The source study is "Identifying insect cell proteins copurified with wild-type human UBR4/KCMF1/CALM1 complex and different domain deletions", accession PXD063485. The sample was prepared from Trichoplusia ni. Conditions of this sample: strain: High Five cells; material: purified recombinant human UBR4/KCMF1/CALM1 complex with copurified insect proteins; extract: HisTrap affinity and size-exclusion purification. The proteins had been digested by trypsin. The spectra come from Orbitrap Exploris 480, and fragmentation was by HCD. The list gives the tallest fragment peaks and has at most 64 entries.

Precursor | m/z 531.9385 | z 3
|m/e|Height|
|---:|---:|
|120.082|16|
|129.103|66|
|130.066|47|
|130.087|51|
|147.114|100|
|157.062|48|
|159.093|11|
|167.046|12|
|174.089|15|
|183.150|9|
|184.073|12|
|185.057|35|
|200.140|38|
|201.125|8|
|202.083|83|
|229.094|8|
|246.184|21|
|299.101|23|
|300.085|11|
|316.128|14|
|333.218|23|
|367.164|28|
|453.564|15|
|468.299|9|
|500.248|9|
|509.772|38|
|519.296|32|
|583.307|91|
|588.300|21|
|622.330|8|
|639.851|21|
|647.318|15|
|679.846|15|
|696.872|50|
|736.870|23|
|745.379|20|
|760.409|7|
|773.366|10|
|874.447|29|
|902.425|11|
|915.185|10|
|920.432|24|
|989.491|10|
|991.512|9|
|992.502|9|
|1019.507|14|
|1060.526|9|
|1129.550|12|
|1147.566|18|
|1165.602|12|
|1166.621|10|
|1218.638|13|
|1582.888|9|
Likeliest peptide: SNNIFLRDDWSVK
P(correct): 99%
Theoretical neutral mass: 1592.7947 Da | Precursor error: -0.6 ppm | Cleavages seen: 8 of 12 | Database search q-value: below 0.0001 | From protein: non-specific serine/threonine protein kinase (LOC113493668, A0A7E5VGT0) | Residues: 550-562 | Stretches of unproven order: S1-N2, L6-D9
Ions assigned: 147.114 y1, 246.184 y2, 333.218 y3, 519.296 y4, 509.772 y8^2, 1165.602 y9, 583.307 y9^2, 639.851 y10^2, 696.872 y11^2, 202.083 b2, 316.128 b3, 129.103 y1-H2O, 130.087 y1-NH3, 745.379 y12-NH3^2, 184.073 b2-H2O, 185.057 b2-NH3, 299.101 b3-NH3, 174.089 a2, 229.094 int(NN), 500.248 int(LRDD), 120.082 imm(F), 159.093 imm(W)